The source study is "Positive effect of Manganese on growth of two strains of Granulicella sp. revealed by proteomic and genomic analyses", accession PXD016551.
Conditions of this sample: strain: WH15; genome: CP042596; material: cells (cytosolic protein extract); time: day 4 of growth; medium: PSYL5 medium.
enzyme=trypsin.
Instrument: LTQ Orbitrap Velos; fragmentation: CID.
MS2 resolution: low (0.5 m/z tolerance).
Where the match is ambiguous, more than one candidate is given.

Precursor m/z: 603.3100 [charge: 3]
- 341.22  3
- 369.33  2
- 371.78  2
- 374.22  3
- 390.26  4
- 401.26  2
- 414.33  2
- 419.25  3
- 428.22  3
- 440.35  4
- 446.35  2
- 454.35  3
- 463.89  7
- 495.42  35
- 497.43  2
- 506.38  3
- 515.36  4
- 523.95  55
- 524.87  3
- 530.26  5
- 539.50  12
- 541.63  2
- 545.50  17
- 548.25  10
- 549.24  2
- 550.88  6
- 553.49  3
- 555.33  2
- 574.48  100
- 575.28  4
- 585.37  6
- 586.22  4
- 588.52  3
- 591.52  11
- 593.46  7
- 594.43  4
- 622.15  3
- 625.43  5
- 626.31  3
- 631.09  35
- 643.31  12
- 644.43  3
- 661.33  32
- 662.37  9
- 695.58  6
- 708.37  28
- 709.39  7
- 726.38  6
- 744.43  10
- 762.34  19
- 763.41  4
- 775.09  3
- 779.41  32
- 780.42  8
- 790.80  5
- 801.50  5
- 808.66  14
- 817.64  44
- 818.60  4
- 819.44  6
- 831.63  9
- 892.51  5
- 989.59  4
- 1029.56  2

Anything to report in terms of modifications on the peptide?
Modifications to report: none.

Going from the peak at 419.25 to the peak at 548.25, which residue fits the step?
Gap: 129.00 | Match: glutamate (E) | Residue mass: 129.04

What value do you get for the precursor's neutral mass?
It is 1806.908 Da, since (m/z − 1.00728) × 3 gives that value.

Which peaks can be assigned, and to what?
y4 at 446.35, y5 at 593.46, y6 at 708.37, y7 at 779.41, y8 at 892.51, y9 at 989.59, y9++ at 495.42, y10++ at 523.95, y11++ at 574.48, y12++ at 631.09, y13++ at 695.58, y15++ at 817.64, b4 at 419.25, b5 at 548.25, b6 at 661.33, b7 at 762.34, b8 at 819.44, b10 at 1029.56, b16++ at 831.63, y4-H2O at 428.22, y15-H2O++ at 808.66, b5-H2O at 530.26, b6-H2O at 643.31, b7-H2O at 744.43, b5 isotope at 549.24, y5 isotope at 594.43, b6-H2O isotope at 644.43, b6 isotope at 662.37, y6 isotope at 709.39, b7 isotope at 763.41, y7 isotope at 780.42

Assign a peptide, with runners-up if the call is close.
SSPFELTGPIADFDAIK (99%)

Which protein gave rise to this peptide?
DNA-directed RNA polymerase subunit beta' (rpoC, A0A4Q0T5L3, Granulicella sibirica), residues 4 to 20.